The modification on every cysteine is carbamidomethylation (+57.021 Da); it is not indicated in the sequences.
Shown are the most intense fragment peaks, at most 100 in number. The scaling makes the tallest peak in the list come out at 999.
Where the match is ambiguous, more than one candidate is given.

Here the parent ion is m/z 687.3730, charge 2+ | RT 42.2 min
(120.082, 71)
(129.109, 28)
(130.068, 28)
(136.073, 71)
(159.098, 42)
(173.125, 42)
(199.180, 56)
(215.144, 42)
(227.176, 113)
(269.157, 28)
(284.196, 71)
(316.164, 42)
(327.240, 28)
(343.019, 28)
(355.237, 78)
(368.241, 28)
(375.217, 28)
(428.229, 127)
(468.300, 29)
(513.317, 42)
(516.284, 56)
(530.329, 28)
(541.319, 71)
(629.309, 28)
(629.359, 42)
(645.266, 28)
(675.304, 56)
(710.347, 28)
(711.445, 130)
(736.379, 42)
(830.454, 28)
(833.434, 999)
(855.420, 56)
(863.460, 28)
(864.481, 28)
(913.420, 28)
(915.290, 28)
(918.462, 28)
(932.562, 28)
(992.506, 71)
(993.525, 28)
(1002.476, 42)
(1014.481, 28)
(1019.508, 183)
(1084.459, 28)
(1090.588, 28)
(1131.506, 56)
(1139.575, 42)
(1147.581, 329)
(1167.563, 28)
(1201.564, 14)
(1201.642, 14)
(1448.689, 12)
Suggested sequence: LIGAWPSPFVMR [very likely]
Error: -0.8 ppm | Explained intensity: 61% | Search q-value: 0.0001 | Measured neutral mass: 1372.731 Da | Order not shown by the fragments: S7-R12
Fragment ions: 736.38 -> y6, 833.43 -> y7, 1019.51 -> y8, 1147.58 -> y10, 227.18 -> b2, 284.20 -> b3, 355.24 -> b4, 541.32 -> b5, 1002.48 -> y8-NH3, 199.18 -> a2, 327.24 -> a4, 513.32 -> a5, 428.23 -> internal IGAW, 120.08 -> F immonium

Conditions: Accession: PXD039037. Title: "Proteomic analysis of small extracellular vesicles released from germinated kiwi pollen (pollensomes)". The sample was prepared from Actinidia chinensis. The proteins underwent trypsin digestion. Instrument = TripleTOF 6600.